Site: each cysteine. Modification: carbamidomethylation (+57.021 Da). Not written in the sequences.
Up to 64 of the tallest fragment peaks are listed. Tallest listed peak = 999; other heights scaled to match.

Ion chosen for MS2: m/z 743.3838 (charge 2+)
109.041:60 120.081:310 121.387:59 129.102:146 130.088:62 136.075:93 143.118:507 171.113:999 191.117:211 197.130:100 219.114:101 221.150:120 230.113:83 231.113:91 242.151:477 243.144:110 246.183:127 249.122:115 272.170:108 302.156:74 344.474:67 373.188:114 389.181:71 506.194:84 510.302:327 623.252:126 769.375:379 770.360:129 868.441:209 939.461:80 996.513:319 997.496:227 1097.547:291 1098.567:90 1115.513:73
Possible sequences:
1) VAAFTGAVSGDTYVK (prob. 99%)
Monoisotopic mass: 1484.7511 Da
Error: +1.3 ppm
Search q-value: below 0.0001
Protein: Oxidoreductase (SP_1472, A0A0H2UQN8)
Location: 217-231
Species: Streptococcus pneumoniae
Precursor neutral mass: 1484.753 Da
Stretches of unproven order: V1-A2, G6-A7, S9-Y13, V14-K15
Fragment assignments: 120.081 = imm F; 129.102 = y1-H2O; 130.088 = y1-NH3; 136.075 = imm Y; 143.118 = a2; 171.113 = b2; 191.117 = int AF-CO; 219.114 = int AF; 230.113 = int TGA; 231.113 = int FT-H2O; 242.151 = b3; 246.183 = y2; 249.122 = int FT; 769.375 = y7; 868.441 = y8; 996.513 = y10; 1097.547 = y11

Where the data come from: Species listed for the study: Streptococcus pneumoniae TIGR4 and Streptococcus pneumoniae D39. The sample: strain: TIGR4; genotype: wild type; material: cell lysate; extract: size-exclusion fractions 4-5, >10 kDa, SDS-PAGE band. The digesting enzyme was trypsin. Data acquired on Q Exactive HF.